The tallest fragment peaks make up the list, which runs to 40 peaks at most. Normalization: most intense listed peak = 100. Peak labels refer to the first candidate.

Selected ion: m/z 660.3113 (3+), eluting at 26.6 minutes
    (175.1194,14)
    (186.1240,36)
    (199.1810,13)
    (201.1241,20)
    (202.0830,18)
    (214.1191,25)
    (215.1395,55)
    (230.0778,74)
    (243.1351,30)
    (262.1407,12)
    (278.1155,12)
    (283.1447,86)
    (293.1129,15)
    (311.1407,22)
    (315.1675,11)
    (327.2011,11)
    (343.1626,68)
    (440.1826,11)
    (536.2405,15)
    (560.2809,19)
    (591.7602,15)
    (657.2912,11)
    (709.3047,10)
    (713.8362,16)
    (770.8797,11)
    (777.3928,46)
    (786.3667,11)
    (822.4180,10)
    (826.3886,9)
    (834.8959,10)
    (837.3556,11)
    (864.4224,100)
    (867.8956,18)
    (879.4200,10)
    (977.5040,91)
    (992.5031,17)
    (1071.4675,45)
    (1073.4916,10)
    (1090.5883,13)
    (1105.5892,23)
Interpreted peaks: a2 at 283.1447; y9 at 1071.4675; b2 at 311.1407; y2-NH3 at 201.1241; y12²⁺ at 713.8362; y9²⁺ at 536.2405; y10-NH3²⁺ at 591.7602; y7 at 837.3556; b3 at 440.1826; y11²⁺ at 657.2912; y6 at 709.3047; y14²⁺ at 834.8959; y14-NH3²⁺ at 826.3886
Peptide: FYEILNQPHQAC[+57.0215]EMAK, high, 90%
Mods: carbamidomethylation on C12 | Formula: C87H131N23O26S2 | Monoisotopic mass: 1977.9077 Da | Precursor mass error: +2.2 ppm | Intensity explained: 27% | Bonds covered: 7 of 15 | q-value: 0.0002 | Cleavage: one end was not made by the enzyme | Stretches of unproven order: F1-Y2, N6-Q7, P8-H9, A11-K16

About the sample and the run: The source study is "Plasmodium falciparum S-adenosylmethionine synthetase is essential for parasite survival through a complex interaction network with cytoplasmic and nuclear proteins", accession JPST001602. Sample conditions: organism: Plasmodium falciparum; strain: NF54; extract: streptavidin pull-down of biotinylated proteins; method: nanoLC-MS/MS Orbitrap Exploris 480 DDA positive mode. The protease used was trypsin. The technique used to fragment the peptides was HCD.